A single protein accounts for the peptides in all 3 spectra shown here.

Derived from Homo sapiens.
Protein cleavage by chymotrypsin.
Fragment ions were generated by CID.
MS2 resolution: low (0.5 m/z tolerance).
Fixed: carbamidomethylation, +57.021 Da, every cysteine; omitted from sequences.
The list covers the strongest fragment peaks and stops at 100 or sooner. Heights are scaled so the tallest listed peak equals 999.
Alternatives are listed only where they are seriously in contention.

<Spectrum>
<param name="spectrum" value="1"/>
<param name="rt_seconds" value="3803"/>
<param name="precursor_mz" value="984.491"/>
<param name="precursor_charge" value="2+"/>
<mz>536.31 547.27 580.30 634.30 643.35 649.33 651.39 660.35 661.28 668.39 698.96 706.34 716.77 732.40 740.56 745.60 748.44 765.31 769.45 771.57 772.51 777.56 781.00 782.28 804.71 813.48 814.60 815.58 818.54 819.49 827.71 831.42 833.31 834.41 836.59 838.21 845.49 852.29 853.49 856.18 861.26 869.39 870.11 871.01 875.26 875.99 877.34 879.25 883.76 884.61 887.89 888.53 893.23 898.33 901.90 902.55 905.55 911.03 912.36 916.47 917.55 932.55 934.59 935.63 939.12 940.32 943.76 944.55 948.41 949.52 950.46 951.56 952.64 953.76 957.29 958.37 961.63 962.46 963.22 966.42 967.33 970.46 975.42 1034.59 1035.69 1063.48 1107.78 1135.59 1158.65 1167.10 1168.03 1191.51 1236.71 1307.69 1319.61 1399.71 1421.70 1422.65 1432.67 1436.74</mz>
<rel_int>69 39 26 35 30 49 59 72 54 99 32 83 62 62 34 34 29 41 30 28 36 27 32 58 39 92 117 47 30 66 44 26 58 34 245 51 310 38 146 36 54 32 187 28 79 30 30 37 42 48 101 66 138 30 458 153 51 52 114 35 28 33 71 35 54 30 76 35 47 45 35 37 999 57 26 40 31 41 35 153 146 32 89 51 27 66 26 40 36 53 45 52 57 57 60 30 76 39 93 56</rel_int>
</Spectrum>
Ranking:
* M[Oxidation]QQKEATTEQQLKELF - very high
Matched peaks: 536.31 [y4], 643.35 [b5-H2O], 649.33 [y5], 732.40 [b6], 777.56 [y6], 833.31 [b7], 834.41 [b7 isotope], 836.59 [b14-H2O++], 845.49 [b14++], 888.53 [y7-NH3], 901.90 [b15++ or y15-H2O++], 905.55 [y7], 916.47 [b8-H2O], 975.42 [p-H2O++], 1034.59 [y8], 1035.69 [y8 isotope], 1063.48 [b9], 1135.59 [y9], 1191.51 [b10], 1236.71 [y10], 1307.69 [y11], 1319.61 [b11], 1432.67 [b12], 1436.74 [y12]

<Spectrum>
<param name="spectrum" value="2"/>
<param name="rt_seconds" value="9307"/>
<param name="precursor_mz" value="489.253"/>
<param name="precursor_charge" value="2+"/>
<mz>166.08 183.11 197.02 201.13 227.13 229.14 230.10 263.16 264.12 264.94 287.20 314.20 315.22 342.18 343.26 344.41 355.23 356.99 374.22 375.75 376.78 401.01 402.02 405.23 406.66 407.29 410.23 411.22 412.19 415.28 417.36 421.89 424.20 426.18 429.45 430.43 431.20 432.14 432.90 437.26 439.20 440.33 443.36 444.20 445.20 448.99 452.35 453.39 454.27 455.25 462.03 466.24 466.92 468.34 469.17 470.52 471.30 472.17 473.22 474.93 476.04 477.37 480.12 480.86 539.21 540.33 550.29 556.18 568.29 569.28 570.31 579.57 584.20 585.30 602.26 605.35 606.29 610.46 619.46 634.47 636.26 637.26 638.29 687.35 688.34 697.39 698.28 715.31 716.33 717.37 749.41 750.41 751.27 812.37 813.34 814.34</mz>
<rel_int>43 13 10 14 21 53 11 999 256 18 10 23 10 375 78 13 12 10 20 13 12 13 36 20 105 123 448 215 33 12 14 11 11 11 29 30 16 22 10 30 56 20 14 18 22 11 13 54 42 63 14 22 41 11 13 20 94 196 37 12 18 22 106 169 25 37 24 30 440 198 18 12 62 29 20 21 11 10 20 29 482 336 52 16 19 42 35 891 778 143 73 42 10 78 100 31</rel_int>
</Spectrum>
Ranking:
* IDLPEFPF - very high
Matched peaks: 166.08 [y1], 229.14 [b2], 263.16 [y2], 314.20 [a3], 342.18 [b3], 410.23 [y3], 439.20 [b4], 440.33 [b4 isotope], 480.12 [p-H2O++], 539.21 [y4], 550.29 [b5-H2O], 568.29 [b5], 569.28 [b5 isotope], 636.26 [y5], 697.39 [b6-H2O], 715.31 [b6], 749.41 [y6], 750.41 [y6 isotope], 812.37 [b7]

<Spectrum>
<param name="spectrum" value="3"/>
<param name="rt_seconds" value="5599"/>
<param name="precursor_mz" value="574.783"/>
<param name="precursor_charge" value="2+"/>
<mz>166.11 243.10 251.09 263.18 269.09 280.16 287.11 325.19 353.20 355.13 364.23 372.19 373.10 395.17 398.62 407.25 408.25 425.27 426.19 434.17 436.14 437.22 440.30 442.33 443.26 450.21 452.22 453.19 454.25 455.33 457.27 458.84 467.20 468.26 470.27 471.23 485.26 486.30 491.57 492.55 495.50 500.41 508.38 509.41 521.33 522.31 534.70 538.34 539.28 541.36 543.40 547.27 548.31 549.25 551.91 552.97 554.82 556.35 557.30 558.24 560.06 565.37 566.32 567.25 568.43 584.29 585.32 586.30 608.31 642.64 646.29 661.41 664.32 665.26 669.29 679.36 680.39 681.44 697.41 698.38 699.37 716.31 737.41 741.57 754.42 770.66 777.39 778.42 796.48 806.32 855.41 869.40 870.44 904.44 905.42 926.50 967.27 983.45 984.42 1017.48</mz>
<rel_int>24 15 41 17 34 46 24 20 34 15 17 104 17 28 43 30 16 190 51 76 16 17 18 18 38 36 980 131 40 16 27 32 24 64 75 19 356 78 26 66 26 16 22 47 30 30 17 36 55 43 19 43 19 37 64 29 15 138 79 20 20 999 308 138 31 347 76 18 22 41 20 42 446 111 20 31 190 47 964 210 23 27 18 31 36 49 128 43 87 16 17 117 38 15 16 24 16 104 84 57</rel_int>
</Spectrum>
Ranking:
* NAGEIVIGDGGF - very high
Matched peaks: 166.11 [y1], 280.16 [y3], 372.19 [b4], 373.10 [b4 isotope], 395.17 [y4], 434.17 [y5-H2O], 452.22 [y5], 453.19 [y5 isotope], 457.27 [a5], 467.20 [b5-H2O], 468.26 [b5-NH3], 485.26 [b5], 486.30 [b5 isotope], 547.27 [y6-H2O], 548.31 [y6-H2O isotope], 556.35 [a6], 565.37 [y6], 584.29 [b6], 585.32 [b6 isotope], 646.29 [y7-H2O], 664.32 [y7], 665.26 [y7 isotope], 679.36 [b7-H2O], 680.39 [b7-NH3], 681.44 [b7-NH3 isotope], 697.41 [b7], 698.38 [b7 isotope], 754.42 [b8], 777.39 [y8], 778.42 [y8 isotope], 869.40 [b9], 870.44 [b9 isotope], 926.50 [b10], 983.45 [b11]

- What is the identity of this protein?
  Betaine--homocysteine S-methyltransferase 1 (BHMT, Q93088).

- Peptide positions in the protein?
  NAGEIVIGDGGF (18-29), IDLPEFPF (262-269), MQQKEATTEQQLKELF (383-398).

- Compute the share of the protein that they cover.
  36 of the 406 residues, or 9%.